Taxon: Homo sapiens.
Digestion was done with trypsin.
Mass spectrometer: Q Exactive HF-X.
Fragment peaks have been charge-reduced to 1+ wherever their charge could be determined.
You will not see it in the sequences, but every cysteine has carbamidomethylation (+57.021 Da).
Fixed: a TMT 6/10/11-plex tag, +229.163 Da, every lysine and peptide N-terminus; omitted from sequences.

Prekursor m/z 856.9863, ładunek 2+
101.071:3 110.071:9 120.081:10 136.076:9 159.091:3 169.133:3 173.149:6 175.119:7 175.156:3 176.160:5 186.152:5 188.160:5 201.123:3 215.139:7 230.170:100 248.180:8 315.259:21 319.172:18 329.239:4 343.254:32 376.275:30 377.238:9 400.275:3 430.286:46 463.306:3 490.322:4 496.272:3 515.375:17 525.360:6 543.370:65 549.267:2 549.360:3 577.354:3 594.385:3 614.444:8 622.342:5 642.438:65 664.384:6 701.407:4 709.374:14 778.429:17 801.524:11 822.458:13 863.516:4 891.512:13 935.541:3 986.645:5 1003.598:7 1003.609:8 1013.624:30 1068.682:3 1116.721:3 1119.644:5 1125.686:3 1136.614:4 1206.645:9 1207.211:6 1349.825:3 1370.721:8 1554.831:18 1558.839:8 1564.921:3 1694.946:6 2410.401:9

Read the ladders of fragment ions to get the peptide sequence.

Converting the precursor at m/z 856.9863 (2+) to neutral mass gives 1711.958 Da.

y series, C-terminal residue first, counted from water plus a proton (19.018):
y1 376.275: +357.257 = K(+229.16)
y3 622.342: +246.067 = perhaps D + M (order unknown)
y4 709.374: +87.032 = S
y5 822.458: +113.084 = L/I
y6 935.541: +113.083 = L/I
y8 1136.614: +201.073 = perhaps N + S (order unknown)
y10 1370.721: +234.107 = perhaps A + Y, or F + S, or H + P (order unknown)
Delta (MH+ - last y): 342.24 = L/I with the terminal +229.16

b series read N-terminus first; origin at a proton (1.007):
b1 343.254: +342.247 = L/I with the terminal +229.16
b2 430.286: +87.032 = S
b3 577.354: +147.068 = F
b4 664.384: +87.030 = S
b5 778.429: +114.045 = N
b6 891.512: +113.083 = L/I
b ion 1206.645: +315.133 = perhaps E + W (order unknown)
Interval from the last b ion to the full peptide (MH+ less H2O): 488.31 = perhaps K(+229.16) + M (order unknown)

Across the two ladders, b 1206.645 to the complement of y 622.342: 115.01 = D
Across the two ladders, b 1206.645 to the complement of y 376.275: 131.05 = M

The peptide ISFSNIISDMK is the match, with a theoretical mass of 1711.958 Da. These steps cannot tell L from I.

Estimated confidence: confident
Peak labels: imm. F = 120.081, cleaved tag = 230.170, a1 = 315.259, b1 = 343.254, y1 = 376.275, b2 = 430.286, a3 = 549.360, b3 = 577.354, y3 = 622.342, b4 = 664.384, y4 = 709.374, b5 = 778.429, y5 = 822.458, a6 = 863.516, b6 = 891.512, y6 = 935.541, y8 = 1136.614, b9 = 1206.645, y10 = 1370.721